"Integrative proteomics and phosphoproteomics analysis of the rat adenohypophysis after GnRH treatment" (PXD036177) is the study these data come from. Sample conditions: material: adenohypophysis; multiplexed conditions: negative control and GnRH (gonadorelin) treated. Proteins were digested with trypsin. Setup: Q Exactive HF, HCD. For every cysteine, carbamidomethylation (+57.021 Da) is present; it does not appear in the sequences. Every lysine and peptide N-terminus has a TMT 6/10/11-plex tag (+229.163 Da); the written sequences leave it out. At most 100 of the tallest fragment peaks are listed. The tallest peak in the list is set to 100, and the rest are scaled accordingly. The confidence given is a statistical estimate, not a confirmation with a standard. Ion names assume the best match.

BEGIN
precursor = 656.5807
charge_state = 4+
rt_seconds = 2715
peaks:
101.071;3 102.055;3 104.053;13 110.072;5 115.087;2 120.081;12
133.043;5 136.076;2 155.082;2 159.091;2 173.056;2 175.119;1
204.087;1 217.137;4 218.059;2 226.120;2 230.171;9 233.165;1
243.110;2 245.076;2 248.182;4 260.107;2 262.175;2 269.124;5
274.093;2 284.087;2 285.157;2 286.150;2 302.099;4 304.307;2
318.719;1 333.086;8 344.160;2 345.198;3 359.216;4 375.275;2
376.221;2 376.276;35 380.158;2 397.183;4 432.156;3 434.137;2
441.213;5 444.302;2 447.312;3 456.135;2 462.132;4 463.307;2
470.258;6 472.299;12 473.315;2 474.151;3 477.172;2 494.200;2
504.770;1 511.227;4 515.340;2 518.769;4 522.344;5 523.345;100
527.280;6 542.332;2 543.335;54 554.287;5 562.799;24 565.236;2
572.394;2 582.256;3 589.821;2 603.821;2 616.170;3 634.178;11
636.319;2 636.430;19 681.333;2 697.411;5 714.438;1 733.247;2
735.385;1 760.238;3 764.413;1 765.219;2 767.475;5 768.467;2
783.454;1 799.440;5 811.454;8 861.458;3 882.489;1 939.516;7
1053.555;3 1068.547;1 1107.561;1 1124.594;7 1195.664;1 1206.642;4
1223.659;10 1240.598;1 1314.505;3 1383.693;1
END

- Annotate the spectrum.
  376.276 = y1 +K, 523.345 = y2 +F, 262.175 = y2++, 636.430 = y3 +I, 318.719 = y3++, 767.475 = y4 +M, 882.489 = y5 +D, 470.258 = y6++ +G, 359.216 = b1 +E, 472.299 = b2 +I, 543.335 = b3 +A, 697.411 = b5 +PG, 811.454 = b6 +N, 939.516 = b7 +Q, 1053.555 = b8 +N, 1124.594 = b9 +A, 1223.659 = b10 +V, 1383.693 = b11 +C, 1107.561 = b9-NH3, 1206.642 = b10-NH3, 444.302 = a2, 515.340 = a3, 783.454 = a6, 1195.664 = a10, 155.082 = int(PG), 173.056 = int(GD), 218.059 = int(CG), 226.120 = int(APG), 243.110 = int(NQ), 245.076 = int(DE), 260.107 = int(VC), 269.124 = int(PGN), 284.087 = int(GDE-H2O), 285.157 = int(NAV), 302.099 = int(GDE), 333.086 = int(CGD), 397.183 = int(PGNQ), 432.156 = int(VCGD), 462.132 = int(CGDE), 511.227 = int(PGNQN), 101.071 = immonium Q, 102.055 = immonium E, 104.053 = immonium M, 120.081 = immonium F, 133.043 = immonium C(cam), 230.171 = whole tag

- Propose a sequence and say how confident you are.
  EIAPGNQNAVCGDEGDMIFK - 99%

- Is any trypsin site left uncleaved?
  Zero.